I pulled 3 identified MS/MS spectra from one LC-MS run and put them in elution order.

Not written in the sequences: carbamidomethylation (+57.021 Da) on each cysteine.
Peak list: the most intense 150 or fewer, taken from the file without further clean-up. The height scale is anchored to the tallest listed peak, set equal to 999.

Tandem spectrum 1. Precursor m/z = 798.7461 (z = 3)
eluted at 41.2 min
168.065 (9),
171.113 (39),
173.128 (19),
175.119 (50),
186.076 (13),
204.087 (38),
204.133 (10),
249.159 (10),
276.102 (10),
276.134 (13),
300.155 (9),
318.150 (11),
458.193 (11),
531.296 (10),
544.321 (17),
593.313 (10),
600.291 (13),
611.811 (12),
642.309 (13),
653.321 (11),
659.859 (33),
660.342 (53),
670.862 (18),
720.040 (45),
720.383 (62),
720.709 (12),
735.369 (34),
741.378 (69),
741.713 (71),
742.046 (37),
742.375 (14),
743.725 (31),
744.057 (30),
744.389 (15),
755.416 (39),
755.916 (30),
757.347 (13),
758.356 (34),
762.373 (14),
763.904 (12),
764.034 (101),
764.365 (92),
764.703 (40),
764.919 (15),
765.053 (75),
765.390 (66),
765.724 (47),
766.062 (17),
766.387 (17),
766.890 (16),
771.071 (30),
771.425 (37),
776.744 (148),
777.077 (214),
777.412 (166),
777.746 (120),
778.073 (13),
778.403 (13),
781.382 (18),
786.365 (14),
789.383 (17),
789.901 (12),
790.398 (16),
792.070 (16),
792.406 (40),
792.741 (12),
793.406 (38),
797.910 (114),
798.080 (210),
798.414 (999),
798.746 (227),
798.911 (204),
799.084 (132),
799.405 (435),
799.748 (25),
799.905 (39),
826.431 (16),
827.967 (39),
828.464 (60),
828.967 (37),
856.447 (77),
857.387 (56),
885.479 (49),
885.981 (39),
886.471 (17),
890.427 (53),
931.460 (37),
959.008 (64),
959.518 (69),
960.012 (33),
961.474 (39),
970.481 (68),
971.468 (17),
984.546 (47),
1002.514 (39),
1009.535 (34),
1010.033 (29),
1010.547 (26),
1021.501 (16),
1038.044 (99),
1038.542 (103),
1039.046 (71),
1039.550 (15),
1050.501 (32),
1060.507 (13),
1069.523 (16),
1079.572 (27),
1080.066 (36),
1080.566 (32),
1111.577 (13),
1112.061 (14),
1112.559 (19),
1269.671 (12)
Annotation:
- b2, 171.11
- y1, 175.12
- internal AM[Oxidation]G, 276.10
- b3, 318.15
- y5, 544.32
- y21+++, 741.38
- y21+++ isotope, 741.71
- y21+++ 2nd isotope, 742.05
- y21+++ 3rd isotope, 742.38
- y15++, 763.90
- y22+++, 765.05
- y22+++ isotope, 765.39
- y22+++ 2nd isotope, 765.72
- y22+++ 3rd isotope, 766.06
- parent-CH4SO+++, 776.74
- parent-CH4SO+++ isotope, 777.08
- parent-CH4SO+++ 2nd isotope, 777.41
- parent-CH4SO+++ 3rd isotope, 777.75
- parent-H2O+++, 792.07
- parent-NH3+++, 792.41
- parent-NH3+++ isotope, 792.74
- parent+++, 798.08
- parent+++ isotope, 798.41
- parent+++ 2nd isotope, 798.75
- parent+++ 3rd isotope, 799.08
- y16++, 827.97
- y16++ isotope, 828.46
- y16++ 2nd isotope, 828.97
- y17++, 885.48
- y17++ isotope, 885.98
- y18++, 959.01
- y18++ isotope, 959.52
- y18++ 2nd isotope, 960.01
- y10, 1002.51
- y19++, 1009.54
- y19++ isotope, 1010.03
- y20++, 1038.04
- y20++ isotope, 1038.54
- y20++ 2nd isotope, 1039.05
- y20++ 3rd isotope, 1039.55
- y21++, 1111.58
- y13, 1269.67
Candidate sequences:
- VAM[Oxidation]GTFDKTRPAVACGAVGLAQR at M+2 0.98
Modifications: oxidation on M3; Source protein: Medium-chain specific acyl-CoA dehydrogenase, mitochondrial (100114108, A0A7M7QWU1)

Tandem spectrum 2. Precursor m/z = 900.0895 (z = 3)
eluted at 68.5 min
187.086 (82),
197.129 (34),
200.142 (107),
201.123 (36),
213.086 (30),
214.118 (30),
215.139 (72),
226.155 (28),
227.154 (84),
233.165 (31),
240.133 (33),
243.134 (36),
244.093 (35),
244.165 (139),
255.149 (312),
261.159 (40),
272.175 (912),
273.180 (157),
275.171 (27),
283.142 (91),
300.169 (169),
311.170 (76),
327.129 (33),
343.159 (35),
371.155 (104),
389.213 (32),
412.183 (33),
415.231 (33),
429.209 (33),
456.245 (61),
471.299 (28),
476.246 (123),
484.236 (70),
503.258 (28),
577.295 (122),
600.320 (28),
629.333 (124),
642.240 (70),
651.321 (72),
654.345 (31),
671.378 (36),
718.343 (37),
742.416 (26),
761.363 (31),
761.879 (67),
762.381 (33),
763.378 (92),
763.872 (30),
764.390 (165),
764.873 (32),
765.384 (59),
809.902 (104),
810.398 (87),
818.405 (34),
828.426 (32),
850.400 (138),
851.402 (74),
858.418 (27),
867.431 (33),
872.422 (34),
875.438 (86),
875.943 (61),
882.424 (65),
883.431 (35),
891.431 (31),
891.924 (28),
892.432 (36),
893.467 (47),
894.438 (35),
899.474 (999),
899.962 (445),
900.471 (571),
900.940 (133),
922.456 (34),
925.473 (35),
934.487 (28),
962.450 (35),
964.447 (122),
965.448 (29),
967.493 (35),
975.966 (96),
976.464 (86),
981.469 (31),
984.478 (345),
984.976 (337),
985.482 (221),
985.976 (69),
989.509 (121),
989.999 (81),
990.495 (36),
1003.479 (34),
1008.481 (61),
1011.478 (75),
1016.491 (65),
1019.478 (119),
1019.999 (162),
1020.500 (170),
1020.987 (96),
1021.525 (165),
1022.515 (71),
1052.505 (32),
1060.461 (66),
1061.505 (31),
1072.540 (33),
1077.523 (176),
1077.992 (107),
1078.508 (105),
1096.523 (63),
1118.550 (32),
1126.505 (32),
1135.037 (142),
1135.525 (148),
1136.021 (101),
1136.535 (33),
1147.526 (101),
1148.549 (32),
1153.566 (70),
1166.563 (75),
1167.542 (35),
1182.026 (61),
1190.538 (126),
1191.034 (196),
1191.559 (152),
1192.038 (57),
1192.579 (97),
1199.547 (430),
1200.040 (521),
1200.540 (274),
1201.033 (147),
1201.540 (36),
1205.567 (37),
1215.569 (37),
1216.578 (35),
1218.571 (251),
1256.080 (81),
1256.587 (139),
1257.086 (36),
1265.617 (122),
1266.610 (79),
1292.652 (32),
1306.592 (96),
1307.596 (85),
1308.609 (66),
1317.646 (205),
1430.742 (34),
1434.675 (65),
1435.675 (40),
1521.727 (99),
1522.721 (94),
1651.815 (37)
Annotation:
- internal IE-CO, 215.14
- internal IE, 243.13
- a2, 272.18
- a2 isotope, 273.18
- y2, 275.17
- b2, 300.17
- internal NDL, 343.16
- y3, 389.21
- b3, 429.21
- y4, 476.25
- y5, 577.30
- y13++, 761.36
- y6, 763.38
- y7, 850.40
- y7 isotope, 851.40
- y8, 964.45
- y8 isotope, 965.45
- y17-NH3++, 975.97
- y17-NH3++ isotope, 976.46
- y17++, 984.48
- y17++ isotope, 984.98
- y17++ 2nd isotope, 985.48
- y17++ 3rd isotope, 985.98
- y18-NH3++, 1011.48
- y18++, 1020.00
- y18++ isotope, 1020.50
- y9, 1077.52
- y20-NH3++, 1126.51
- y20++, 1135.04
- y21-H2O++, 1190.54
- y21-H2O++ isotope, 1191.03
- y10, 1192.58
- y21++, 1199.55
- y21++ isotope, 1200.04
- y21++ 2nd isotope, 1200.54
- y21++ 3rd isotope, 1201.03
- y22++, 1256.08
- y22++ isotope, 1256.59
- y22++ 2nd isotope, 1257.09
- y11, 1306.59
- y11 isotope, 1307.60
- y11 2nd isotope, 1308.61
- y12, 1434.68
- y12 isotope, 1435.68
- y13, 1521.73
- y13 isotope, 1522.72
Candidate sequences:
- WIEDDAPTTFSKNDLNSWTSNQK at M+1 0.99
Modifications: none; Source protein: Leukotriene A(4) hydrolase (A0A7M7G9D0)

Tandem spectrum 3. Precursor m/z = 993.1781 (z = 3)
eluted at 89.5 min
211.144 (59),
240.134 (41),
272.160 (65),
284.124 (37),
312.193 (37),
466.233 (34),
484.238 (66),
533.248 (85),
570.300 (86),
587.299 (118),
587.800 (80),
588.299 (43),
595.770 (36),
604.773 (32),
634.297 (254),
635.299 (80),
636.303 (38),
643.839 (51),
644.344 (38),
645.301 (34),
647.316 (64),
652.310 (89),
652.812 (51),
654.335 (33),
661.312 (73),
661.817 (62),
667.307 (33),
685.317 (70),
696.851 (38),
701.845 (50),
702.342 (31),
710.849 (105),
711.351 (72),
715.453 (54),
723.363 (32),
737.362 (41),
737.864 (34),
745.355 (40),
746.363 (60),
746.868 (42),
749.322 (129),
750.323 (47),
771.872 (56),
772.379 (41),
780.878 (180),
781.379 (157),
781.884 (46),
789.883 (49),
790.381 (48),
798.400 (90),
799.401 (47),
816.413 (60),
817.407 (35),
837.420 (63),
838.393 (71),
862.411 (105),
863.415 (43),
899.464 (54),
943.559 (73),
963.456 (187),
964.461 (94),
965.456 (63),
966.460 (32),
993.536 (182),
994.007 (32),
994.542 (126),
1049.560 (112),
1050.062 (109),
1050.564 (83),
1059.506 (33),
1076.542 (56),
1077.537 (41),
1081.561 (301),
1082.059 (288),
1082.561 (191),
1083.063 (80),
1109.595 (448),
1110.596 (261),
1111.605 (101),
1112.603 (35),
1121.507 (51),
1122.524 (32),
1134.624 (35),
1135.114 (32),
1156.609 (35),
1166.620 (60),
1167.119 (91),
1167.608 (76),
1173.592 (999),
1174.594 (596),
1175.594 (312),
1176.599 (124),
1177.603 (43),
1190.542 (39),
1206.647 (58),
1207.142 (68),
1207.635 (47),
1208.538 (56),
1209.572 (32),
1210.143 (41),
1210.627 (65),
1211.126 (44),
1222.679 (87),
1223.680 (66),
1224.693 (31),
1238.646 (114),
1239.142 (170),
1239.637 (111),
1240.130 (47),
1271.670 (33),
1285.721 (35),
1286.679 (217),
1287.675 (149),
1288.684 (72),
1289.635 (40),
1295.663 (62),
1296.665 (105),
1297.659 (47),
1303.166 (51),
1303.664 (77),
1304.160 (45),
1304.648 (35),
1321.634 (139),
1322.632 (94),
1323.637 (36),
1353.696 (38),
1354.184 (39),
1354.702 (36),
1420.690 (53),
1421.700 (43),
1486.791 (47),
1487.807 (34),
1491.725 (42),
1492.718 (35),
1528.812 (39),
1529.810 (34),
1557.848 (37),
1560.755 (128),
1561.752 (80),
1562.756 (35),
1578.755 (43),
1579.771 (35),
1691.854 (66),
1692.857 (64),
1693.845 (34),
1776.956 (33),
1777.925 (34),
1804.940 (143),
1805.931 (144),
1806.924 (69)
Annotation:
- internal LP, 211.14
- b3, 272.16
- internal PIT, 312.19
- b5-H2O, 484.24
- y4, 533.25
- y5-CH4SO, 570.30
- y10++, 587.30
- y10++ isotope, 587.80
- y10++ 2nd isotope, 588.30
- y5, 634.30
- y5 isotope, 635.30
- y5 2nd isotope, 636.30
- y11++, 643.84
- y11++ isotope, 644.34
- b8-H2O, 685.32
- y6, 749.32
- y6 isotope, 750.32
- b9-H2O, 798.40
- b9-H2O isotope, 799.40
- b9, 816.41
- y7, 862.41
- y7 isotope, 863.42
- y8-CH4SO, 899.46
- y8, 963.46
- y8 isotope, 964.46
- y20-CH4SO++, 1049.56
- y20-CH4SO++ isotope, 1050.06
- y20-CH4SO++ 2nd isotope, 1050.56
- y9-NH3, 1059.51
- y9, 1076.54
- y9 isotope, 1077.54
- y20++, 1081.56
- y20++ isotope, 1082.06
- y20++ 2nd isotope, 1082.56
- y20++ 3rd isotope, 1083.06
- y10-CH4SO, 1109.60
- y10-CH4SO isotope, 1110.60
- y10-CH4SO 2nd isotope, 1111.61
- y10-CH4SO 3rd isotope, 1112.60
- b12, 1121.51
- y22++, 1166.62
- y22++ isotope, 1167.12
- y10, 1173.59
- y10 isotope, 1174.59
- y10 2nd isotope, 1175.59
- y10 3rd isotope, 1176.60
- b13-H2O, 1190.54
- y24-CH4SO++, 1206.65
- y24-CH4SO++ isotope, 1207.14
- y24-CH4SO++ 2nd isotope, 1207.64
- b13, 1208.54
- y23++, 1210.14
- y11-CH4SO, 1222.68
- y11-CH4SO isotope, 1223.68
- y11-CH4SO 2nd isotope, 1224.69
- y24++, 1238.65
- y24++ isotope, 1239.14
- y24++ 2nd isotope, 1239.64
- y24++ 3rd isotope, 1240.13
- y11, 1286.68
- y11 isotope, 1287.68
- y11 2nd isotope, 1288.68
- y25++, 1303.17
- y25++ isotope, 1303.66
- y25++ 2nd isotope, 1304.16
- b14, 1321.63
- b14 isotope, 1322.63
- b14 2nd isotope, 1323.64
- y26++, 1353.70
- b15, 1420.69
- b15 isotope, 1421.70
- y13, 1486.79
- y13 isotope, 1487.81
- b16, 1491.73
- b16 isotope, 1492.72
- y14, 1557.85
- b17-H2O, 1560.76
- b17-H2O isotope, 1561.75
- b17-H2O 2nd isotope, 1562.76
- b17, 1578.76
- b17 isotope, 1579.77
- b18, 1691.85
- b18 isotope, 1692.86
- b19, 1804.94
- b19 isotope, 1805.93
- b19 2nd isotope, 1806.92
Candidate sequences:
- SLATEGSGLPADSLVASILPITLDTPM[Oxidation]NR plus a sodium ion in place of a proton (+21.982 Da), site not determined 0.90
Source protein: Dihydropteridine reductase (100114241, A0A7M7G7Z3)

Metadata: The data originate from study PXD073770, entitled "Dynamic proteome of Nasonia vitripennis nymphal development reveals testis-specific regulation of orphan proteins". The sample analysed here came from Nasonia vitripennis. Proteomic profiling of heads, legs and testes of Nasonia vitripennis males across four successive pupal stages (white, red-eyed white, bicolor, black nymph), with a focus on testis differentiation. Each tissue and stage was sampled as three independent pools of 64 wasps. Protein digestion was performed with trypsin. Which instrument? Q Exactive HF.